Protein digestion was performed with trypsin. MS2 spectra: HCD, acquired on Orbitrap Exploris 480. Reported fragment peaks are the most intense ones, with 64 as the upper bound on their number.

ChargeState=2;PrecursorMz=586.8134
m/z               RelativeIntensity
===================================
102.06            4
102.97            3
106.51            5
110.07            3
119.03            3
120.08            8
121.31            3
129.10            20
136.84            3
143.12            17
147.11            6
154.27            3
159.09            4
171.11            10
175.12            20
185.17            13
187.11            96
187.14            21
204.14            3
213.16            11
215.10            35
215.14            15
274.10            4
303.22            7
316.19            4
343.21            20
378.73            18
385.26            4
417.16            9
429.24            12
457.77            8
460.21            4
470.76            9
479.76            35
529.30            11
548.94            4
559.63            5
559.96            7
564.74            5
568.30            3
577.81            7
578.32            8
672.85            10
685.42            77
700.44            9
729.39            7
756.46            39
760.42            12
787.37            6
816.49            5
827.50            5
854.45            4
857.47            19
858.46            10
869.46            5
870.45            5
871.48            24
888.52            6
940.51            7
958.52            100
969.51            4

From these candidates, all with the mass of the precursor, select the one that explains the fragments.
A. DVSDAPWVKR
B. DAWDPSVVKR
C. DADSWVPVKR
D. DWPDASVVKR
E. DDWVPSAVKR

(A)

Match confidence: confident, 99%
Fragment ions: y8 958.52, a2 187.11, y5 685.42, y6 756.46, y8^2 479.76, b2 215.10, y7 871.48, y1 175.12, y5^2 343.21, y6^2 378.73, y9^2 529.30, b4 417.16, y8-H2O^2 470.76, parent-H2O^2 iso1 578.32, parent-H2O^2 577.81, y8-H2O 940.51, y2 303.22, int. SDA 274.10, y7-NH3 854.45, immonium W 159.09, y3-NH3 385.26